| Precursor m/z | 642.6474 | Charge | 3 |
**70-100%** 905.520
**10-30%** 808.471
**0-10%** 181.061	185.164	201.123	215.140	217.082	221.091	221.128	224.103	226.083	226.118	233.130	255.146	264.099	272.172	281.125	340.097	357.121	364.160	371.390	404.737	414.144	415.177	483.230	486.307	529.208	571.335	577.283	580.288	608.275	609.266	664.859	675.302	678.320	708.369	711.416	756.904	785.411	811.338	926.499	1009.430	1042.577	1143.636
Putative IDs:
  [Gln->pyro-Glu]-QNMGPSGQTHPPPQTLPR [99%]
Modified residues: cyclisation to pyroglutamate on the N-terminus
Monoisotopic mass: 1924.9214 Da
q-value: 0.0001
Protein match: RNA-binding protein 12 (RBM12, Q9NTZ6)
Protein positions: 393-410
Residues whose order the peaks leave open: Q1-N2, G7-Q8, P13-Q14, T15-L16, P17-R18
Interpreted peaks: 272.172 y2 | 486.307 y4 | 711.416 y6 | 808.471 y7 | 404.737 y7++ | 905.520 y8 | 1042.577 y9 | 1143.636 y10 | 664.859 y12++ | 708.369 y13++ | 756.904 y14++ | 785.411 y15++ | 226.083 b2 | 357.121 b3 | 414.144 b4 | 608.275 b12++ | 255.146 y2-NH3 | 340.097 b3-NH3 | 215.140 internal TL | 226.118 internal PQ

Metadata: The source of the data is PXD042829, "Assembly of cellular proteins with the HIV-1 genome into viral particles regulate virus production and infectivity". The sample analysed here came from Homo sapiens. Sample conditions: strain: SupT1; material: whole-cell lysate; dataset: whole-cell proteome. Proteins were cut into peptides with trypsin. Spectra from Q Exactive. Note that fragments of known charge are reported as if singly charged.